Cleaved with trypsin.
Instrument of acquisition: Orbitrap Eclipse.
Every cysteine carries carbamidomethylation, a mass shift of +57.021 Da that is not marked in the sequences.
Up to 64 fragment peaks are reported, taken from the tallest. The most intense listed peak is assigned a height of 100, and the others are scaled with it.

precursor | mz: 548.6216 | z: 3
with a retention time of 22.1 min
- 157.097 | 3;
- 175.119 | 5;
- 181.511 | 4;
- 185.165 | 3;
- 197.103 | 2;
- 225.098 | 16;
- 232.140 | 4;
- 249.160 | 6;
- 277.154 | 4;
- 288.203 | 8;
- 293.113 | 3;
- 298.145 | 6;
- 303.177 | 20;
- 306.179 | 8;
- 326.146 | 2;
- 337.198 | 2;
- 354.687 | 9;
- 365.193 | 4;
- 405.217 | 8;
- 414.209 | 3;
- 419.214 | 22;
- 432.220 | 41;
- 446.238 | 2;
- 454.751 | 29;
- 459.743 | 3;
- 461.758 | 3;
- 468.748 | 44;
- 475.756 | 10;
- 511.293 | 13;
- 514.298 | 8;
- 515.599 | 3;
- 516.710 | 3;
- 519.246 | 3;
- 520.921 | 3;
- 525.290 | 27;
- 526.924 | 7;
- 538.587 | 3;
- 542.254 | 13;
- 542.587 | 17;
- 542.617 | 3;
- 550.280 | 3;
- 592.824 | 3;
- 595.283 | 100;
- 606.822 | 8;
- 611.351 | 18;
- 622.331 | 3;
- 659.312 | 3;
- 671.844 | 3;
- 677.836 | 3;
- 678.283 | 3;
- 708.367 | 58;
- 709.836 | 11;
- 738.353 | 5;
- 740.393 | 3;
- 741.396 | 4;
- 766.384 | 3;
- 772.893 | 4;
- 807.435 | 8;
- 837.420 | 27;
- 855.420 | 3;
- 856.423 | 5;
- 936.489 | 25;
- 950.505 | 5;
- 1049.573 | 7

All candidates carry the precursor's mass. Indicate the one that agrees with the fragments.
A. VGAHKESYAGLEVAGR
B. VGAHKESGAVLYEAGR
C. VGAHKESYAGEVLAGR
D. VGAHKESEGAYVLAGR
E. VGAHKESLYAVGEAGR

B

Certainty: confident
Ion assignments:
157.097: b2
175.119: y1
232.140: y2
249.160: internal LY-CO
277.154: internal LY
293.113: internal YE
298.145: y5 2+
303.177: y3
337.198: a4
354.687: y6 2+
365.193: b4
414.209: y4-H2O
419.214: b9 2+
432.220: y4
459.743: b10-H2O 2+
468.748: b10 2+
515.599: y15 3+
525.290: b11 2+
542.617: p-H2O 3+
595.283: y5
606.822: b12 2+
622.331: b6
708.367: y6
766.384: b8
772.893: y15 2+
807.435: y7
837.420: b9
936.489: b10
1049.573: b11